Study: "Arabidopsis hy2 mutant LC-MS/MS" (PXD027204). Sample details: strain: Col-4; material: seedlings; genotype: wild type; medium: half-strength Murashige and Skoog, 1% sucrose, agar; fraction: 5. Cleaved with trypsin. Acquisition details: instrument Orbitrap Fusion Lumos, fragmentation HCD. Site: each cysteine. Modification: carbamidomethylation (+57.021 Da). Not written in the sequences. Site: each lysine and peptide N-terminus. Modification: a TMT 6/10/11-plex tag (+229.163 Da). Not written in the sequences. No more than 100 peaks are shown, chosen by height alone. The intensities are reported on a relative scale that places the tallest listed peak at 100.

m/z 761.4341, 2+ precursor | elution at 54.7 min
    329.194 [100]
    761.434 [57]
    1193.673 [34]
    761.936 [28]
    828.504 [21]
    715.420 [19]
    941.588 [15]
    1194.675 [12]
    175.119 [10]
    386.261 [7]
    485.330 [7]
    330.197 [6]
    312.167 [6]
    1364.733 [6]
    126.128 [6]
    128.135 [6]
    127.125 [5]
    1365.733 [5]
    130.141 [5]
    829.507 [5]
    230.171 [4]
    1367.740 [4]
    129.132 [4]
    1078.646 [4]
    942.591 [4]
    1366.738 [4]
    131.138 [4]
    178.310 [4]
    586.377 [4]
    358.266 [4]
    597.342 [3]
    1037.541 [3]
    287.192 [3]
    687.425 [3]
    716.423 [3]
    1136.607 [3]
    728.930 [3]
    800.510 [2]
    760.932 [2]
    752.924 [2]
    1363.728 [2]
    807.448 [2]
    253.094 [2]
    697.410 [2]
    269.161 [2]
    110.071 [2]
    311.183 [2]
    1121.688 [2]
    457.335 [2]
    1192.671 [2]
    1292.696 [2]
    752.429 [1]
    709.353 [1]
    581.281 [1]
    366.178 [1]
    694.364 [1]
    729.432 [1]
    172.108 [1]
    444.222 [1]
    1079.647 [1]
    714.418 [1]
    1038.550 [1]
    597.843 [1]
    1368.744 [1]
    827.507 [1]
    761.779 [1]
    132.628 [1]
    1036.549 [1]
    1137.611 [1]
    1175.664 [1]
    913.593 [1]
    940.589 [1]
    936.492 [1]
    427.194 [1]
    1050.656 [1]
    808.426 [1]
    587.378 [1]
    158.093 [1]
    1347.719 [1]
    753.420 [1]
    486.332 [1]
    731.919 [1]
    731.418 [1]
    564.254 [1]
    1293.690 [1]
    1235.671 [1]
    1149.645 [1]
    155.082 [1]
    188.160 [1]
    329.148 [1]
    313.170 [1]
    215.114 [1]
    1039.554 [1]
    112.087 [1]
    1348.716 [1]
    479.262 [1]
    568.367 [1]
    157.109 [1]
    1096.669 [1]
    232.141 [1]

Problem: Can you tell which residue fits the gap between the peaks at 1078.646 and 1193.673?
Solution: The two peaks differ by 115.027; this matches aspartate (D), residue mass 115.027.

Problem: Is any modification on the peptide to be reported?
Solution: No reportable modification.

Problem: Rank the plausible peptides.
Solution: GVVTEIIHDPGR
Assignment confidence: 0.99

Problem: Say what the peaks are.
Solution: 110.071 (imm(H)); 112.087 (imm(R-NH3)); 126.128 (reporter ion); 127.125 (reporter ion); 128.135 (reporter ion); 129.132 (reporter ion); 130.141 (reporter ion); 131.138 (reporter ion); 155.082 (internal-PG); 157.109 (y1-H2O); 158.093 (y1-NH3); 175.119 (y1); 215.114 (y2-NH3); 230.171 (tag ion); 232.141 (y2); 253.094 (internal-HD); 287.192 (b1); 311.183 (y3-H2O); 312.167 (y3-NH3); 313.170 (y3-NH3 iso1); 329.194 (y3); 330.197 (y3 iso1); 358.266 (a2); 366.178 (internal-IHD); 386.261 (b2); 427.194 (y4-NH3); 444.222 (y4); 457.335 (a3); 479.262 (internal-IIHD); 485.330 (b3); 486.332 (b3 iso1); 564.254 (y5-NH3); 568.367 (b4-H2O); 581.281 (y5); 586.377 (b4); 587.378 (b4 iso1); 597.342 (b9²⁺); 597.843 (b9²⁺ iso1); 687.425 (a5); 694.364 (y6); 697.410 (b5-H2O); 715.420 (b5); 716.423 (b5 iso1); 752.429 (prec-H2O²⁺); 752.924 (prec-NH3²⁺); 753.420 (prec-NH3²⁺ iso1); 761.434 (prec²⁺); 761.936 (prec²⁺ iso1); 800.510 (a6); 807.448 (y7); 828.504 (b6); 829.507 (b6 iso1); 913.593 (a7); 936.492 (y8); 941.588 (b7); 942.591 (b7 iso1); 1037.541 (y9); 1038.550 (y9 iso1); 1039.554 (y9 iso2); 1050.656 (a8); 1078.646 (b8); 1079.647 (b8 iso1); 1136.607 (y10); 1137.611 (y10 iso1); 1175.664 (b9-H2O); 1193.673 (b9); 1194.675 (b9 iso1); 1235.671 (y11)

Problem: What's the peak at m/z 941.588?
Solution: Ion: b7. m/z: 941.588. Corresponds to the first 7 residues (GVVTEII), charge 1+.

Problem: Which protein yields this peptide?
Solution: Large ribosomal subunit protein uL2z (RPL8A, P46286), residues 43 to 54 (shared; other genes: 1).